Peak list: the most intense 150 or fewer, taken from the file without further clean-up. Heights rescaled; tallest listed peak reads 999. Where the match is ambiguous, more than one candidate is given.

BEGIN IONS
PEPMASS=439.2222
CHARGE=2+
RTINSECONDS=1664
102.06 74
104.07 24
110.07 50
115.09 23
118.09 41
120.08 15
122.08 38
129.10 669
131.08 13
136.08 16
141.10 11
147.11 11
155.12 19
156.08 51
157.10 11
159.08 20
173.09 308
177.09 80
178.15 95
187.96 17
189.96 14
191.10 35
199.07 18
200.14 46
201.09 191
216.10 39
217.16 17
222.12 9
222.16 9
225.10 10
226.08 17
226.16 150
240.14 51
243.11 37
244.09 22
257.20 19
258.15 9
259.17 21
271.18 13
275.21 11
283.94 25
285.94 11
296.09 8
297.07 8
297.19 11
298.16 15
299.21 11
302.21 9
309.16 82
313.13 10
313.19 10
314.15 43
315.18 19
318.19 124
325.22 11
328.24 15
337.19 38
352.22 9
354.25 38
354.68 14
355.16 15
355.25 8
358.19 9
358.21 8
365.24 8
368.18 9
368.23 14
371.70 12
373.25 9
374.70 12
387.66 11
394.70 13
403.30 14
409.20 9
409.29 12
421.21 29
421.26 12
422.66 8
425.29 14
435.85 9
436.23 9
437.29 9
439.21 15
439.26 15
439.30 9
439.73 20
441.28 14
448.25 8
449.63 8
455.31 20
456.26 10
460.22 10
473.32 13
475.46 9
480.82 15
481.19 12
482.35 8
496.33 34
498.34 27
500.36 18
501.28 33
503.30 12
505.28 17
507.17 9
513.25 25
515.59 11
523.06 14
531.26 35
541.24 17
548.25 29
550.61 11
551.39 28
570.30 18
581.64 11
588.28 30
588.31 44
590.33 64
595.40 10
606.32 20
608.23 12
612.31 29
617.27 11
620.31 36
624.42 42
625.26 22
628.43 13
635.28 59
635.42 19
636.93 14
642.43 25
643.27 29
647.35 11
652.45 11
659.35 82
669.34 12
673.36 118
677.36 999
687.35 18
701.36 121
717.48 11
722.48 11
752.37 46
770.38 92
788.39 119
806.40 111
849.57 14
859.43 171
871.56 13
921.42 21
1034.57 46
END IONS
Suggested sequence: AESSRGLSA (99%)
Modifications: none
Monoisotopic mass: 876.4301 Da
Mass error: -0.3 ppm
Intensity explained: 42%
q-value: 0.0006
Protein's organism: Homo sapiens
Observed mass: 876.430 Da
Order not shown by the fragments: none
Matched peaks: 102.06: Imm-E, 159.08: y2-H2O, 173.09: a2, 177.09: y2, 201.09: b2, 240.14: internal GLS-H2O, 258.15: internal GLS, 394.70: b8++, 460.22: internal ESSR, 503.30: y5, 513.25: b5-H2O, 531.26: b5, 588.28: b6, 590.33: y6, 659.35: y7-H2O, 673.36: a7, 677.36: y7, 701.36: b7, 770.38: b8-H2O, 788.39: b8, 806.40: y8

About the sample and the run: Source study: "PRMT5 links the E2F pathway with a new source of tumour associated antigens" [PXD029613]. The sample originates from Homo sapiens. Sample conditions: strain: HCT116; material: colon cancer cells. These are peptides measured without any protease digest. Measured on Orbitrap Fusion Lumos.